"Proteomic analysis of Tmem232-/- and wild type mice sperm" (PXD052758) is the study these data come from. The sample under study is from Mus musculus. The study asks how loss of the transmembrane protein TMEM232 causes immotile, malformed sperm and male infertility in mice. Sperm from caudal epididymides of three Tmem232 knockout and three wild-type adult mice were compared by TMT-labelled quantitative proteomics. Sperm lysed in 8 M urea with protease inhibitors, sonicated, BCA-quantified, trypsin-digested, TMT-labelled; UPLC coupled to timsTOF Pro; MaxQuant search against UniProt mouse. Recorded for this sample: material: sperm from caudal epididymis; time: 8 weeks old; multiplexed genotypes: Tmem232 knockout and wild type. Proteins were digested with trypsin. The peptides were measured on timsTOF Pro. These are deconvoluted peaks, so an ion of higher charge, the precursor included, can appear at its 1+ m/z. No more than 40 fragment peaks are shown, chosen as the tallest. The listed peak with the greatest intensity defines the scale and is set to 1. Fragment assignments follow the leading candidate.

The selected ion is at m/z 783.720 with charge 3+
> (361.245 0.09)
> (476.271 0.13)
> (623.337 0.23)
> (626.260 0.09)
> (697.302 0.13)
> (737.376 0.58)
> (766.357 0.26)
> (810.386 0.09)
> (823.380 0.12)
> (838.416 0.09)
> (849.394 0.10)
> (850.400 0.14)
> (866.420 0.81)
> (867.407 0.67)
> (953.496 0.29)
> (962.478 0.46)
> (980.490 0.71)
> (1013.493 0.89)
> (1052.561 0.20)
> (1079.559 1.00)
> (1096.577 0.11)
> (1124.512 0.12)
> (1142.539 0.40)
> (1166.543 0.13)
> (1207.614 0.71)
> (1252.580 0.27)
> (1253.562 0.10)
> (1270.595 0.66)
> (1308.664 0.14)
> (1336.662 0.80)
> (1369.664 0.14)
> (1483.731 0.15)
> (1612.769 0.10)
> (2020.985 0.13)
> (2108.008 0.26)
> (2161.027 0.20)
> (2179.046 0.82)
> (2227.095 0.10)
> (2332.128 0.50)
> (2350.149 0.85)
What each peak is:
  361.245 y3 +TLK
  476.271 y4 +D
  623.337 y5 +F
  737.376 y6 +N
  866.420 y7 +E
  1013.493 y8 +F
  1142.539 y9 +E
  1270.595 y10 +Q
  1369.664 y11 +V
  2020.985 y16
  2108.008 y17 +S
  2179.046 y18 +A
  766.357 b7
  867.407 b8 +T
  980.490 b9 +I
  1079.559 b10 +V
  1207.614 b11 +Q
  1336.662 b12 +E
  1483.731 b13 +F
  1612.769 b14 +E
  1124.512 y9-18
  1252.580 y10-18
  1253.562 y10-17
  2161.027 y18-18
  849.394 b8-18
  962.478 b9-18
  1308.664 a12
Suggested sequence: AVASHYHTIVQEFENFDTLK (99%)
Mods: none | Calculated monoisotopic mass: 2348.1437 Da | Protein match: EF-hand calcium-binding domain-containing protein 6 (Efcab6, Q6P1E8) | Taxon: Mus musculus